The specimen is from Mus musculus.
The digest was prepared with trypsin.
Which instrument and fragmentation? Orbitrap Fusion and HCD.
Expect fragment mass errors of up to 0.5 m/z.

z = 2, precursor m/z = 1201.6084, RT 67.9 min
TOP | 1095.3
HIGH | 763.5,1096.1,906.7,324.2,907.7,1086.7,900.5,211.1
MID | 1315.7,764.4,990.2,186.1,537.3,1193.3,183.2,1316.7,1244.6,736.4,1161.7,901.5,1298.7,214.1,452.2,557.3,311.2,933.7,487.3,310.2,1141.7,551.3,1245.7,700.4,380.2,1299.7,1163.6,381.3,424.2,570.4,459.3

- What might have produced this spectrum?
  NVPILYTASQACLQHPDVAAYK
Chance of being right: 0.99

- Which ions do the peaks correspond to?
  186.1 [a2], 214.1 [b2], 310.2 [y2], 311.2 [b3], 381.3 [y3], 424.2 [b4], 452.2 [y4], 537.3 [b5], 551.3 [y5], 700.4 [b6], 763.5 [y7], 764.4 [y7 13C], 900.5 [y8], 901.5 [y8 13C], 933.7 [y17²⁺], 990.2 [y18²⁺], 1095.3 [y20²⁺], 1141.7 [y10], 1244.6 [y11], 1245.7 [y11 13C], 1298.7 [y12-NH3], 1299.7 [y12-NH3 13C], 1315.7 [y12], 1316.7 [y12 13C]

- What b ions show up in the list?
  b2, b3, b4, b5 and b6.

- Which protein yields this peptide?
  Catenin alpha-1 (Ctnna1, P26231), residues 217 to 238.